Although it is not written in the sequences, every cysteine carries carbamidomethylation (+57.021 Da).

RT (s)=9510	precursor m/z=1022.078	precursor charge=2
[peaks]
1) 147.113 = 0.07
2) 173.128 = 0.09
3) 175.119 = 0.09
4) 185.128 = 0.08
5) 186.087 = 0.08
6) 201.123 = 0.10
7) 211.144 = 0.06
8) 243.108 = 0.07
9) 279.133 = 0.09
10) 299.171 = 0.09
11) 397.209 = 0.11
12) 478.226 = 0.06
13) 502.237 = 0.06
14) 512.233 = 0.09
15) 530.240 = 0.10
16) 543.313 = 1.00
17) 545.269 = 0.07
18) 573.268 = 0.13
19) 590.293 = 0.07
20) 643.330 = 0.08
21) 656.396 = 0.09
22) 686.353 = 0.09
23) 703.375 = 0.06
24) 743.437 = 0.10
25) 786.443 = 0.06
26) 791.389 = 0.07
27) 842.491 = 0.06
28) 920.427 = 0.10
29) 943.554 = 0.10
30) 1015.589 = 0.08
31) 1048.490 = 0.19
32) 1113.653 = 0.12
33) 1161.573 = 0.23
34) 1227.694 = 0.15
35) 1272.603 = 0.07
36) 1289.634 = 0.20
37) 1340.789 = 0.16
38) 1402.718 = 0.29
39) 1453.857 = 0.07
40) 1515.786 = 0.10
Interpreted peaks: 147.11 (y1), 543.31 (y5), 656.40 (y6), 743.44 (y7), 842.49 (y8), 943.55 (y9), 1113.65 (y11), 1227.69 (y12), 1340.79 (y13), 1453.86 (y14), 185.13 (b2), 299.17 (b3), 590.29 (b6), 703.38 (b7), 573.27 (b6-17), 686.35 (b7-17), 173.13 (internal-TV-28), 186.09 (internal-NA), 201.12 (internal-TV), 211.14 (internal-IP), 243.11 (internal-NAG), 397.21 (internal-PGLE)
Putative IDs: {"ALNAGYILNGLTVSIPGLEK": "99%"}
PTMs: none; Monoisotopic mass: 2042.1412 Da; Matched intensity: 59%; Bond coverage: 12 of 19; Source protein: Coatomer subunit gamma-1 (Copg1, Q9QZE5); Precursor neutral mass: 2042.141 Da

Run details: Sample from Mus musculus. The digesting enzyme was trypsin. Fragmentation by HCD; spectra measured on Q Exactive Plus.